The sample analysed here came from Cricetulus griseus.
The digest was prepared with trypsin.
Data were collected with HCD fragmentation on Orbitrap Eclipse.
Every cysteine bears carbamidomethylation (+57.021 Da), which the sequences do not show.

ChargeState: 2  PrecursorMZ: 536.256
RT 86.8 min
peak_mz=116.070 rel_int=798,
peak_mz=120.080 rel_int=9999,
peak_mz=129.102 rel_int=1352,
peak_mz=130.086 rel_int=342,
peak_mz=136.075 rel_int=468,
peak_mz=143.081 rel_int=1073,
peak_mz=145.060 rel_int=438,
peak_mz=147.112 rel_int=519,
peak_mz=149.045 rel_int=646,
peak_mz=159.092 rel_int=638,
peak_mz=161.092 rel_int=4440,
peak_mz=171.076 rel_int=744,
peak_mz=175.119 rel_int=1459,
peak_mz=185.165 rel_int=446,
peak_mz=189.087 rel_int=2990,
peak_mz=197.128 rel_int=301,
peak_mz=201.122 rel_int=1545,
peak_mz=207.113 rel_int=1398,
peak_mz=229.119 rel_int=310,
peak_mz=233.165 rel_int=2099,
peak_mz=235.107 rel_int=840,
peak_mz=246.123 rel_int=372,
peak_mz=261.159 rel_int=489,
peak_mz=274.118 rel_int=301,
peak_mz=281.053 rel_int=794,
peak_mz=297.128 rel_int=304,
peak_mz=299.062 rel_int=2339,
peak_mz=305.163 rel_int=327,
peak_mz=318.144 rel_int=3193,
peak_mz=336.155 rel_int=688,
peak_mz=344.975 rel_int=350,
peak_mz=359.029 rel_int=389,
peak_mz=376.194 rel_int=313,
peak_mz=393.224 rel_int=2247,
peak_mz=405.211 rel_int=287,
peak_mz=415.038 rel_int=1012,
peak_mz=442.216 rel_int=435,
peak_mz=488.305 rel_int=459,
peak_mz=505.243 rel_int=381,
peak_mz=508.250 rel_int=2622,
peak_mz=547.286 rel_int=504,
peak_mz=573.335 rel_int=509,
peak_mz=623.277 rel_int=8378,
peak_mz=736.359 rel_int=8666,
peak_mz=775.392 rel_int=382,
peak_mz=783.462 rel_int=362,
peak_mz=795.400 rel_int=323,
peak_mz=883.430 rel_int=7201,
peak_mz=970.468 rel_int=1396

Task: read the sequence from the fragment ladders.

For the precursor at m/z 536.256 in charge state 2+, the neutral mass is 1070.497 Da.

y ladder, read from the C-terminal end, beginning with water plus a proton (19.018):
y1 175.119: +156.101 = R
y3 393.224: +218.105 = a gap that may be A + F (this step gives no order)
y4 508.250: +115.026 = D
y5 623.277: +115.027 = D
y6 736.359: +113.082 = L/I
y7 883.430: +147.071 = F
y8 970.468: +87.038 = S
Gap between the last y ion and the whole peptide (MH+): 101.04 = T

Stepping through the b ions from the N-terminus, beginning from a proton (1.007):
b2 189.087: +188.080 = a gap that may be G + M, or S + T (this step gives no order)
b3 336.155: +147.068 = F

What the steps support is TSFLDD{218.105}R; they leave the rest open. L stands for leucine or isoleucine, which have the same mass.

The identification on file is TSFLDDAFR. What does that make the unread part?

218.105 Da is AF, whose residues add up to 218.106.
The whole peptide comes to 1070.503 Da, against 1070.497 measured.

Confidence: 99%
Assigned peaks:
175.119	y1
393.224	y3
508.250	y4
623.277	y5
736.359	y6
883.430	y7
442.216	y7^2
970.468	y8
189.087	b2
336.155	b3
305.163	y2-NH3
376.194	y3-NH3
171.076	b2-H2O
318.144	b3-H2O
161.092	a2
201.122	int. LD-CO
207.113	int. SF-CO
229.119	int. LD
233.165	int. FL-CO
235.107	int. SF
261.159	int. FL
120.080	Imm-F